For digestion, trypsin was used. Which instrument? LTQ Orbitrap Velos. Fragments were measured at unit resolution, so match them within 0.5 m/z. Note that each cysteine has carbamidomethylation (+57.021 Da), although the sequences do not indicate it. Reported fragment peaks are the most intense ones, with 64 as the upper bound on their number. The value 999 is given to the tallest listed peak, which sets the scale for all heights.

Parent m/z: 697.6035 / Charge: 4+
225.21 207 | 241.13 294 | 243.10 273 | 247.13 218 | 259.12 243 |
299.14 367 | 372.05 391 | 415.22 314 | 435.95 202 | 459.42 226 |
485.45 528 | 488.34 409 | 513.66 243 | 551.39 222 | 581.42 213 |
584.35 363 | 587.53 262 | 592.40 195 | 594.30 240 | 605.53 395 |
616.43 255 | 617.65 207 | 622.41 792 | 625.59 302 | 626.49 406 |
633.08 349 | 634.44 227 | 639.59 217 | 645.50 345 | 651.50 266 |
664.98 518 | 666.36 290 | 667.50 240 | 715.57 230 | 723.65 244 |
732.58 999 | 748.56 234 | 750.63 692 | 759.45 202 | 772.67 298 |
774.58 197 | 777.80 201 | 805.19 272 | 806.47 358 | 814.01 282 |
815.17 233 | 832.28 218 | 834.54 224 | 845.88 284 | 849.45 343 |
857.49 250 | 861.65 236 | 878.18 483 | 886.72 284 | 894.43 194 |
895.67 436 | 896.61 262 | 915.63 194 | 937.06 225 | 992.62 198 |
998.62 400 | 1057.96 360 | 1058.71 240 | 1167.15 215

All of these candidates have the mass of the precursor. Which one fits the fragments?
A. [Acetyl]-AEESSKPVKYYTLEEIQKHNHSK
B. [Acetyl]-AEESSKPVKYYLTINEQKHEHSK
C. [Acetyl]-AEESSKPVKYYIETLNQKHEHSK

Option A.

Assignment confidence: 0.99
Annotation:
225.21: b2-H2O
243.10: b2
372.05: b3
435.95: b8 2+
459.42: b4
485.45: y4
581.42: b10 2+
622.41: y5
625.59: y10 2+
723.65: y12-H2O 2+
732.58: y12 2+
750.63: y6
806.47: y20 3+ or b20 3+
814.01: y13 2+
834.54: b14 2+
849.45: y21 3+
895.67: y14 2+
998.62: b9
1057.96: y17 2+